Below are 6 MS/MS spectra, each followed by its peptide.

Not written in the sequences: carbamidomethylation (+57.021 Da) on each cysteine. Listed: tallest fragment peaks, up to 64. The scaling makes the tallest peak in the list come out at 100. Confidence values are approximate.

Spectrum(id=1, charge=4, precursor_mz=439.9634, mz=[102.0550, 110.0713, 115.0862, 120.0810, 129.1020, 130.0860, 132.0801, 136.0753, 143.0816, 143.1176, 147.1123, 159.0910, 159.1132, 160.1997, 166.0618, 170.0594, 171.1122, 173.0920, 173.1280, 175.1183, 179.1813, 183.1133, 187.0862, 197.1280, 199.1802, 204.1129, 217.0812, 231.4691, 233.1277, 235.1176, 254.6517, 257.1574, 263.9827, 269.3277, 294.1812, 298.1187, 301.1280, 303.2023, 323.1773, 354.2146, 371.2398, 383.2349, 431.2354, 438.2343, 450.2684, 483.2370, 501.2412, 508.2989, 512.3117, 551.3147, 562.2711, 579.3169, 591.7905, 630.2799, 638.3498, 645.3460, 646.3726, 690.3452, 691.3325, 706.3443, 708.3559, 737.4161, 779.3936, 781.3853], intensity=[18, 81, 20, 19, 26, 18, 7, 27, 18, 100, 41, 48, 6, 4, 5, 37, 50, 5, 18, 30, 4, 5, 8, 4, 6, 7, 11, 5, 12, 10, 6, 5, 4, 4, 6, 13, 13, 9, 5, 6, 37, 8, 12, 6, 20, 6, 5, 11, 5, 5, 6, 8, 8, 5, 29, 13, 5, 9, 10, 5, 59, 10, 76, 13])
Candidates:
1. WQPYDGHLDHHPVR (confidence 0.90)
Explained peaks: 110.0713 immonium H | 136.0753 immonium Y | 159.0910 immonium W | 175.1183 y1 | 254.6517 y4(2+) | 257.1574 y2-NH3 | 298.1187 b2-NH3 | 323.1773 y5(2+) | 354.2146 y3-NH3 | 371.2398 y3 | 508.2989 y4 | 591.7905 y10(2+) | 645.3460 y5

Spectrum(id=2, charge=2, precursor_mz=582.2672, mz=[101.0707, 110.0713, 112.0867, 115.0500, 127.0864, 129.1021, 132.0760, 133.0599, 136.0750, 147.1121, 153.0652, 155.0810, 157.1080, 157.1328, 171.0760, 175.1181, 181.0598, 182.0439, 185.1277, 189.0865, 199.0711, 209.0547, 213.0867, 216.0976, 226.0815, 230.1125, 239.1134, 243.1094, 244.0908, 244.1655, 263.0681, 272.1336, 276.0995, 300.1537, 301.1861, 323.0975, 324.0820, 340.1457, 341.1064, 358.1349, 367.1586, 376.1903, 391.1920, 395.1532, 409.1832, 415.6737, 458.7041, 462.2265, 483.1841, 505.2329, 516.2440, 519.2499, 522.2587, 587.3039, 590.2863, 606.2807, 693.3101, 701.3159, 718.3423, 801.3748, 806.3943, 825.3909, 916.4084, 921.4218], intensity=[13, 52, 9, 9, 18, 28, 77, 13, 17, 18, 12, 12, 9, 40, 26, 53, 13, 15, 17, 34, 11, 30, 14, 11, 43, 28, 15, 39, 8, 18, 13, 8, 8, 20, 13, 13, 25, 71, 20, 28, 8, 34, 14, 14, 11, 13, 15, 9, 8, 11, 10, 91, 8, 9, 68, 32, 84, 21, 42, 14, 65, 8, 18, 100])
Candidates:
1. NQDLSTESNR (confidence 0.99)
Explained peaks: 101.0707 immonium Q | 112.0867 immonium R-NH3 | 157.1080 y1-H2O | 175.1181 y1 | 226.0815 b2-NH3 | 243.1094 b2 | 272.1336 y2-NH3 | 341.1064 b3-NH3 | 358.1349 b3 | 376.1903 y3 | 505.2329 y4 | 516.2440 y9-H2O(2+) | 606.2807 y5 | 693.3101 y6 | 806.3943 y7 | 921.4218 y8

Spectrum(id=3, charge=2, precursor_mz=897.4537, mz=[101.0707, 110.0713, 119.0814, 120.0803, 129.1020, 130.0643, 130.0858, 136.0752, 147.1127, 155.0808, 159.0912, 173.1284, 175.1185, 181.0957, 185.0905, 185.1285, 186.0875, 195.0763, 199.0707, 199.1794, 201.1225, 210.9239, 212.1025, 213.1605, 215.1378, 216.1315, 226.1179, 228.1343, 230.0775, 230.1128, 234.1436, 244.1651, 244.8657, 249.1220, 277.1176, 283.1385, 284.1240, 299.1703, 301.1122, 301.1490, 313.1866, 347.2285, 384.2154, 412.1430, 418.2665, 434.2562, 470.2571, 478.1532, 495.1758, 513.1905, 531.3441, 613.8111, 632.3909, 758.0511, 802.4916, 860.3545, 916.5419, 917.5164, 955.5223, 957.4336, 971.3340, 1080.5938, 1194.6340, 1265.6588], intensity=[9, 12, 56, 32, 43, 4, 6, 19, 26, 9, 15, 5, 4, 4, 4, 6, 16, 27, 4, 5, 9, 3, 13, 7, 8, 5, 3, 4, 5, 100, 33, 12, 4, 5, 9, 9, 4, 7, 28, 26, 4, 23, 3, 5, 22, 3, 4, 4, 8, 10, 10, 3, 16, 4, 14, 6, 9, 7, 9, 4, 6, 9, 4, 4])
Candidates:
1. TQANDANYNGLTLALSK (confidence 0.99)
Explained peaks: 101.0707 immonium Q | 129.1020 y1-H2O | 130.0858 y1-NH3 | 136.0752 immonium Y | 147.1127 y1 | 173.1284 int. LS-CO | 185.1285 int. LA | 186.0875 int. AN | 201.1225 int. LS | 212.1025 b2-H2O | 215.1378 int. LT | 216.1315 y2-H2O | 230.0775 int. ND | 230.1128 b2 | 234.1436 y2 | 283.1385 b3-H2O | 284.1240 b3-NH3 | 301.1122 int. AND | 301.1490 b3 | 347.2285 y3 | 418.2665 y4 | 513.1905 b5-NH3 | 531.3441 y5 | 632.3909 y6 | 802.4916 y8 | 860.3545 b8-H2O | 916.5419 y9

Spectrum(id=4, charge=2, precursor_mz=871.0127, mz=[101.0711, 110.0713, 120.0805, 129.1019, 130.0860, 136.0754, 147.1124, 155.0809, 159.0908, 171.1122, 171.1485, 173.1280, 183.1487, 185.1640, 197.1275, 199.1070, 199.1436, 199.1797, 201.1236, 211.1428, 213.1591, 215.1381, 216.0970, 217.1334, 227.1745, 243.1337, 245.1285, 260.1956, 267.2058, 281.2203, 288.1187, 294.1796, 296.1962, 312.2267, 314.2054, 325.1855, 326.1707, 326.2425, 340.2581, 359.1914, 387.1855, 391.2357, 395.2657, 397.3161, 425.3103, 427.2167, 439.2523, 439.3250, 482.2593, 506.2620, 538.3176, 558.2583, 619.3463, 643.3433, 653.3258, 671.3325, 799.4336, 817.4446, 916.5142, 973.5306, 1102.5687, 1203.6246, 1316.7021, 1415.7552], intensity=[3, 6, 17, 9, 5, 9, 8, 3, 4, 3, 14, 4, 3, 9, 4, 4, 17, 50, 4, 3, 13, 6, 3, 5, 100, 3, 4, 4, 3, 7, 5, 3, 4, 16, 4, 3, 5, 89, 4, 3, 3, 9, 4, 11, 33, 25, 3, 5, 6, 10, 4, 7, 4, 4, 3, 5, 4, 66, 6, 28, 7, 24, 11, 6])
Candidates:
1. LIVVITEGVPTLDMLK (confidence 0.99)
Explained peaks: 129.1019 y1-H2O | 130.0860 y1-NH3 | 147.1124 y1 | 171.1122 int. PT-CO | 171.1485 int. VV-CO | 185.1640 int. IV-CO | 197.1275 int. VP | 199.1070 int. PT | 199.1436 int. VV | 199.1797 a2 | 213.1591 int. IV | 215.1381 int. IT | 227.1745 b2 | 245.1285 int. ML | 260.1956 y2 | 288.1187 int. TEG | 296.1962 int. VIT-H2O | 312.2267 int. IVV | 314.2054 int. VIT | 326.2425 b3 | 387.1855 int. TEGV | 391.2357 y3 | 397.3161 a4 | 425.3103 b4 | 427.2167 int. PTLD | 506.2620 y4 | 558.2583 int. PTLDM | 619.3463 y5 | 799.4336 y7-H2O | 817.4446 y7 | 916.5142 y8 | 973.5306 y9 | 1102.5687 y10 | 1203.6246 y11 | 1316.7021 y12

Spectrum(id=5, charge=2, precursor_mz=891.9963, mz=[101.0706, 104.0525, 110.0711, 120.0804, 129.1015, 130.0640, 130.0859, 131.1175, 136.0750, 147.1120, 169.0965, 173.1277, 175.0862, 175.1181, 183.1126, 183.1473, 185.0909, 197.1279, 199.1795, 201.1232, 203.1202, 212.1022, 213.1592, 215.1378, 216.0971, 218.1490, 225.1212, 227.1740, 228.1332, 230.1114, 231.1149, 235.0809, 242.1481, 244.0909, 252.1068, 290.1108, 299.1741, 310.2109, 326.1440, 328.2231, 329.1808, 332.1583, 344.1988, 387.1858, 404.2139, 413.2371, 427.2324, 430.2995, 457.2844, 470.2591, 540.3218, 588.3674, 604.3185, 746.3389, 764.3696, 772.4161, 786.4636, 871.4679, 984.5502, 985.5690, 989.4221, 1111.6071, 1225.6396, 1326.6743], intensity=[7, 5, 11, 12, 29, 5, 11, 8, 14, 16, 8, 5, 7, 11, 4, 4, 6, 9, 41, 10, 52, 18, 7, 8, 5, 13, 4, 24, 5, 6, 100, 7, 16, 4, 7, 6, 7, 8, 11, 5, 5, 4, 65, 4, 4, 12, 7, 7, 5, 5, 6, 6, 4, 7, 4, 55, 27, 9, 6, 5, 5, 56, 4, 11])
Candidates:
1. MVIITNPNNPTGTVLAK (confidence 0.99)
Explained peaks: 104.0525 immonium M | 129.1015 y1-H2O | 130.0859 y1-NH3 | 147.1120 y1 | 197.1279 int. IT-H2O | 199.1795 int. II-CO | 201.1232 y2-NH3 | 203.1202 a2 | 212.1022 int. NP | 213.1592 int. VI | 215.1378 int. IT | 216.0971 int. TN | 218.1490 y2 | 227.1740 int. II | 231.1149 b2 | 310.2109 int. IIT-H2O | 326.1440 int. NPN | 328.2231 int. IIT | 329.1808 int. ITN | 344.1988 b3 | 430.2995 y4 | 457.2844 b4 | 540.3218 b5-H2O | 588.3674 y6 | 604.3185 y12-H2O(2+) | 786.4636 y8 | 1111.6071 y11 | 1225.6396 y12

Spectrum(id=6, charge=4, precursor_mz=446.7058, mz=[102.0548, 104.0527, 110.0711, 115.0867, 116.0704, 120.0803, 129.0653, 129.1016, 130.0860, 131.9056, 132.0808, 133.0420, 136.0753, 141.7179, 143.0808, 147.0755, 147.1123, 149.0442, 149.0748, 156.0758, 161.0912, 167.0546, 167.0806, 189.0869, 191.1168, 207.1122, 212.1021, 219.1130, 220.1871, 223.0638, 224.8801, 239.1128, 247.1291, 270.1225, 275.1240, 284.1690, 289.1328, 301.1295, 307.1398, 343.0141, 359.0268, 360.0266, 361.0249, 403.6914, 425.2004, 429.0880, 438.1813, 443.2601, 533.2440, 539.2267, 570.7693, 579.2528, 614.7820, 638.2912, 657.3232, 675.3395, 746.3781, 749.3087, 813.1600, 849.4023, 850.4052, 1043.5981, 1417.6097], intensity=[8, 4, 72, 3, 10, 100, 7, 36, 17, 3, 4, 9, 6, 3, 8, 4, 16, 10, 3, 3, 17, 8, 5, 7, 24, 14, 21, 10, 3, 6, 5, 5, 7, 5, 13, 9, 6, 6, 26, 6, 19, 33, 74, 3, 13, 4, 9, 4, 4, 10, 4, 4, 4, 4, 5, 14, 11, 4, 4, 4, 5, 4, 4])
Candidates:
1. TSSFTHHHPNVTMCK (confidence 0.99)
Explained peaks: 104.0527 immonium M | 110.0711 immonium H | 120.0803 immonium F | 129.1016 y1-H2O | 130.0860 y1-NH3 | 133.0420 immonium C(cam) | 147.1123 y1 | 161.0912 a2 | 189.0869 b2 | 270.1225 y4(2+) | 289.1328 y2-H2O | 307.1398 y2 | 425.2004 y7(2+) | 438.1813 y3 | 539.2267 y4 | 614.7820 b11-NH3(2+) | 638.2912 y5 | 849.4023 y7

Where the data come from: Peptides were produced with trypsin as the protease. The measurements were made on Q Exactive. Charge deconvolution was applied to those fragments whose charge was readable.